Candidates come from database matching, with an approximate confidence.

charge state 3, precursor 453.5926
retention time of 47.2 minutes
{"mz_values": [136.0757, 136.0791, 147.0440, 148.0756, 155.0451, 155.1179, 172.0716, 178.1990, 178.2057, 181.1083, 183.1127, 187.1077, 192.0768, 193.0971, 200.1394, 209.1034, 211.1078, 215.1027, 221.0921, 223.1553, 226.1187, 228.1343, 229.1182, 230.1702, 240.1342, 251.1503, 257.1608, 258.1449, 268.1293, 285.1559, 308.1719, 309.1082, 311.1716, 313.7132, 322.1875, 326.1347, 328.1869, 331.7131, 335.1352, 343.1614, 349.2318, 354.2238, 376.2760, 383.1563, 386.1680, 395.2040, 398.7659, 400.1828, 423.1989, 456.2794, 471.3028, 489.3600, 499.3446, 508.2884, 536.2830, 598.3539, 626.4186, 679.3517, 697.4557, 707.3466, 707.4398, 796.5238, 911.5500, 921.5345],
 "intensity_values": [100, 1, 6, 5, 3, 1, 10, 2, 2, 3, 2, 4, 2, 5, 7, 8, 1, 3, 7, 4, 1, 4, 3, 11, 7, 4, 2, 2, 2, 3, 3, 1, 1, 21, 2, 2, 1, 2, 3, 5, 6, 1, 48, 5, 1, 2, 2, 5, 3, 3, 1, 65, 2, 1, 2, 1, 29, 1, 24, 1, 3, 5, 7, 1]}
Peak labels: 136.0757 Y immonium; 172.0716 int GN; 181.1083 int AH-CO; 187.1077 int DV-CO; 193.0971 a2; 200.1394 int NI-CO; 209.1034 int AH; 215.1027 int DV; 221.0921 b2; 223.1553 int HL-CO; 228.1343 int NI; 229.1182 int ID; 230.1702 tag ion; 251.1503 int HL; 285.1559 int GNI; 308.1719 int VAH; 313.7132 y3²⁺; 322.1875 int AHL; 328.1869 int IDV; 335.1352 b3; 343.1614 int NID; 349.2318 y4²⁺; 376.2760 y1; 398.7659 y5²⁺; 400.1828 int GNID; 423.1989 int DVAH; 456.2794 y6²⁺; 489.3600 y2; 598.3539 y9²⁺; 626.4186 y3; 697.4557 y4; 796.5238 y5; 911.5500 y6
Matches:
1) YGNIDVAHLK(tmt)	99%
Molecular formula: C59[13C]4H100N15[15N]O17
Monoisotopic mass: 1357.7557 Da
Precursor error: +0.2 ppm
Explained intensity: 86%
Residues the ladder does not order: none

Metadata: Sample: Mus musculus. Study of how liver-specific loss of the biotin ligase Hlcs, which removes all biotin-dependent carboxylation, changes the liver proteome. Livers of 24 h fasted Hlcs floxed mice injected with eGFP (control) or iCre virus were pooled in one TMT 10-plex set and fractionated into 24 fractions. Sample details: run type: fraction series; material: liver; genotype: Hlcs floxed; time: 24 h fasted; tmt mix: eGFP-injected control and iCre-injected Hlcs liver knockout; fraction: 15. Cleaved with trypsin. MS instrument: Orbitrap Fusion Lumos | fragmentation: HCD.